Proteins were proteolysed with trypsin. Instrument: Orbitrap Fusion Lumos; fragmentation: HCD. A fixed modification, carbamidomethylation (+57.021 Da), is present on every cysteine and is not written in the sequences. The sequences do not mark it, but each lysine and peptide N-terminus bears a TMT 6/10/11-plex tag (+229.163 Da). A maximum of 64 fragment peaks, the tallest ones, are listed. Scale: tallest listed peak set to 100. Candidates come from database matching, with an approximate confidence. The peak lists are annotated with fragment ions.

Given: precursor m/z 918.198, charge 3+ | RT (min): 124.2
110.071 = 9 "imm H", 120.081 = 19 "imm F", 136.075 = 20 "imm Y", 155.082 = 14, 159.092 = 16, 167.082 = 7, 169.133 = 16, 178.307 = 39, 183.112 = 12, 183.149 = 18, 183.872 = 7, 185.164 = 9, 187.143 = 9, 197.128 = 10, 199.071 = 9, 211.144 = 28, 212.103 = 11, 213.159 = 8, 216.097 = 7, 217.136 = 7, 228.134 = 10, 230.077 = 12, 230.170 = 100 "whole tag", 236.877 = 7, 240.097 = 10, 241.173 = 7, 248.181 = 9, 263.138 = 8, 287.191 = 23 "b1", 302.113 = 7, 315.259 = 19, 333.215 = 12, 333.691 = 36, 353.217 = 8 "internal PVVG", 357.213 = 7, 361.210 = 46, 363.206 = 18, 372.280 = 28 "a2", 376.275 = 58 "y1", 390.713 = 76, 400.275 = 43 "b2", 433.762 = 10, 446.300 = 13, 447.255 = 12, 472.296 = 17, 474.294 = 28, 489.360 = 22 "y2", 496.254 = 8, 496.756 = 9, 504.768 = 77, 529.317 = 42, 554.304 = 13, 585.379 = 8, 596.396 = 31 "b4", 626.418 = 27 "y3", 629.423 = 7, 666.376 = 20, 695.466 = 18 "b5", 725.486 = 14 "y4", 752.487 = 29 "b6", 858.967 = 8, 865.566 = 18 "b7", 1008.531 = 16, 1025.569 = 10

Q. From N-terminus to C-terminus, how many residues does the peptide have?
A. 21 residues in total.

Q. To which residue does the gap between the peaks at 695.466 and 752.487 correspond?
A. Measured gap 57.021 versus residue mass 57.021: a match to glycine (G).

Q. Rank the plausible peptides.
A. GIPVVGIPLFGDQYDNIVHLK (confident)

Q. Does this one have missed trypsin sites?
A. Zero missed sites.

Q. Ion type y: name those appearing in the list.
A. y1, y2, y3 and y4.

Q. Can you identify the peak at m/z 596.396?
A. m/z 596.396 = b4; the first 4 residues (GIPV), charge 1+.